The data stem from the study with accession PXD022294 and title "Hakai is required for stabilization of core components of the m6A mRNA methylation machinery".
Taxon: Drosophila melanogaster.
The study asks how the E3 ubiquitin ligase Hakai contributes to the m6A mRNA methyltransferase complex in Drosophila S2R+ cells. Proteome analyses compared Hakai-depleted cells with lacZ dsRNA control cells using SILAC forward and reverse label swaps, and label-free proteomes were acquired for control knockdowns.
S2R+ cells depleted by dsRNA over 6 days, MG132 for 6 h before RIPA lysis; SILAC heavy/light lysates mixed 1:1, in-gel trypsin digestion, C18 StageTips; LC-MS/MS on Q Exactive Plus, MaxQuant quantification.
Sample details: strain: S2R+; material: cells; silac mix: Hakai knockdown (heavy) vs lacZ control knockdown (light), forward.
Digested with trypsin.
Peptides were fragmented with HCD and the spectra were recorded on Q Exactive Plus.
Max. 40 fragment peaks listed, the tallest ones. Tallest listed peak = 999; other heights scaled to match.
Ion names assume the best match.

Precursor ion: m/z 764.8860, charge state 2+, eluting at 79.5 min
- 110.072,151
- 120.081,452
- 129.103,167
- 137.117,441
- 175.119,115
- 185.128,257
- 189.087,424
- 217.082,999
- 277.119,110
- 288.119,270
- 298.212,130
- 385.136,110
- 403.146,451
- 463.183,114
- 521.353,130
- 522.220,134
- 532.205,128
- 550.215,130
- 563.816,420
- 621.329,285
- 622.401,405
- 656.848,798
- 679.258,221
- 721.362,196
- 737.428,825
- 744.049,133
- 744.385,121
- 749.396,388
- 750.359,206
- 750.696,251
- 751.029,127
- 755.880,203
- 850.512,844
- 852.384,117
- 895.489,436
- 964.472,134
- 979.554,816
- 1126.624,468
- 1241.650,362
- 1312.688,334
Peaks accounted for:
m/z 185.128: y1 +R(+10.01)
m/z 298.212: y2 +L
m/z 521.353: y4 +SK(+8.01)
m/z 622.401: y5 +T
m/z 737.428: y6 +D
m/z 850.512: y7 +I
m/z 979.554: y8 +E
m/z 1126.624: y9 +F
m/z 563.816: y9++
m/z 1241.650: y10 +D
m/z 621.329: y10++
m/z 1312.688: y11 +A
m/z 656.848: y11++
m/z 721.362: y12++ +E
m/z 217.082: b2 +SE
m/z 288.119: b3 +A
m/z 403.146: b4 +D
m/z 550.215: b5 +F
m/z 679.258: b6 +E
m/z 385.136: b4-H2O
m/z 532.205: b5-H2O
m/z 189.087: a2
m/z 522.220: a5
m/z 755.880: prec-H2O++
m/z 277.119: internal FE
m/z 463.183: internal EADF
m/z 120.081: immonium F
Matches:
1. SEADFEIDTSK(+8.01)LR(+10.01) - confident
Elemental formula: C52[13C]12H103N11[15N]6O25
Calculated mass: 1527.7536 Da
Error: +2.5 ppm
Share of listed intensity explained: 78%
Bonds covered: 11 of 12
Residues the ladder does not order: S10-K11